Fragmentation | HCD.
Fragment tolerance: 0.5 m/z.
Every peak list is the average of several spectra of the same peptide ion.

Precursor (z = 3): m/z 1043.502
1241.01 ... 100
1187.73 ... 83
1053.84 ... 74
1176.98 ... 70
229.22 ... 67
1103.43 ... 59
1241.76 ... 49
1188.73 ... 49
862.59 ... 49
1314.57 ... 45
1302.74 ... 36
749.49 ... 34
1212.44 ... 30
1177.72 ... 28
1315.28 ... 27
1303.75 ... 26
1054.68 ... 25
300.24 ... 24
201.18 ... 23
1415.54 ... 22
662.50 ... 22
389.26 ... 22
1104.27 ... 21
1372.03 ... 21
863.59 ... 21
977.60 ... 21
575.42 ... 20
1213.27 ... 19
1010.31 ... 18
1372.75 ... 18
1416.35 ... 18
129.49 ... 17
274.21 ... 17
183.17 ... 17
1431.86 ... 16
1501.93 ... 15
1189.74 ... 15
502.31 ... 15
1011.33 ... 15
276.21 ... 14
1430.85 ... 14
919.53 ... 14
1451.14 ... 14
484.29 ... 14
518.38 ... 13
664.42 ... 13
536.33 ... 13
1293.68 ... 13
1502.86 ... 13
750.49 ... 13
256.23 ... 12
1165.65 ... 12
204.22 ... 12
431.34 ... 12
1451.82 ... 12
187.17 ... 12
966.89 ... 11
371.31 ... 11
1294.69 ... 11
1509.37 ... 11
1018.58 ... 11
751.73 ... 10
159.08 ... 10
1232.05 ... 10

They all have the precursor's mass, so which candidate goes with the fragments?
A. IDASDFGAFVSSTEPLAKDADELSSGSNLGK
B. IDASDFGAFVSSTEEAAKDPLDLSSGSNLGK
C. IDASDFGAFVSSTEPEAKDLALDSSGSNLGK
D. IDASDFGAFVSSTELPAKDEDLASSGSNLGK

Candidate B: IDASDFGAFVSSTEEAAKDPLDLSSGSNLGK.

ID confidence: firm
Peak assignments: 1241.01 (y25^2); 1187.73 (y12); 1053.84 (y21^2); 1176.98 (y23^2); 229.22 (b2); 1103.43 (y22^2); 1188.73 (y12+i); 862.59 (y9); 1314.57 (y26^2); 1302.74 (y13); 749.49 (y8); 1212.44 (y24^2); 1303.75 (y13+i); 300.24 (b3); 201.18 (a2); 1415.54 (y28^2); 662.50 (y7); 1372.03 (y27^2); 863.59 (y9+i); 977.60 (y10); 575.42 (y6); 1010.31 (y20^2); 1431.86 (y14+i); 1501.93 (y15); 502.31 (b5); 1430.85 (y14); 1451.14 (y29^2); 484.29 (b5-H2O); 518.38 (y5); 1502.86 (y15+i); 750.49 (y8+i); 204.22 (y2); 431.34 (y4); 187.17 (y2-NH3); 966.89 (y19^2)